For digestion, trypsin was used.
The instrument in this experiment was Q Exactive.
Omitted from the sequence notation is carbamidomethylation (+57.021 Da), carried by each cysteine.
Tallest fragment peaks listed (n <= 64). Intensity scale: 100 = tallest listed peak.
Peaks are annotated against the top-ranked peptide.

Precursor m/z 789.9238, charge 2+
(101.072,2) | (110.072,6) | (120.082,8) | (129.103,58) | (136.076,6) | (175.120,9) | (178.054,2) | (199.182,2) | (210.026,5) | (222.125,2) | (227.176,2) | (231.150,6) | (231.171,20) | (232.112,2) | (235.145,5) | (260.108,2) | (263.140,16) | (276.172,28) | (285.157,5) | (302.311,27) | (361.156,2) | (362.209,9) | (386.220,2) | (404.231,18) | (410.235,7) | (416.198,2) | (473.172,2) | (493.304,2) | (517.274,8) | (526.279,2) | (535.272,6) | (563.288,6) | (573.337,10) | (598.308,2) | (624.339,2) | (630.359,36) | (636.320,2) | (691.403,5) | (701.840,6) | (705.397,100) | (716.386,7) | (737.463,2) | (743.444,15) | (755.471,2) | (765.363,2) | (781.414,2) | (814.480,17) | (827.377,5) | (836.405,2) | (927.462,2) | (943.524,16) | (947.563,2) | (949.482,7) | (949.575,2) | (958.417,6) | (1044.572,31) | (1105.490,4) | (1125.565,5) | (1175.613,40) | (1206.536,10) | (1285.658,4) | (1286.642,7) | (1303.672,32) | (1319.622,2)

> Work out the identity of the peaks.
175.120 y1 +R
573.337 y5
630.359 y6 +G
743.444 y7 +L
814.480 y8 +A
943.524 y9 +E
1044.572 y10 +T
1175.613 y11 +M
1303.672 y12 +Q
716.386 y13++ +K
276.172 b2 +FK
404.231 b3 +Q
535.272 b4 +M
636.320 b5 +T
765.363 b6 +E
836.405 b7 +A
949.482 b8 +L
1285.658 y12-H2O
1286.642 y12-NH3
386.220 b3-H2O
781.414 p-NH3++
232.112 QM-CO internal
260.108 QM internal
361.156 QMT internal
101.072 imm. Q
120.082 imm. F

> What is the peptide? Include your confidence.
FKQMTEALGPSTIR [0.99]

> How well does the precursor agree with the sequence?
Calc. m/z 789.9191, error +6.0 ppm.

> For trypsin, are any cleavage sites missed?
Total missed: 1 (after K2).

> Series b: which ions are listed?
b2, b3, b4, b5, b6, b7 and b8.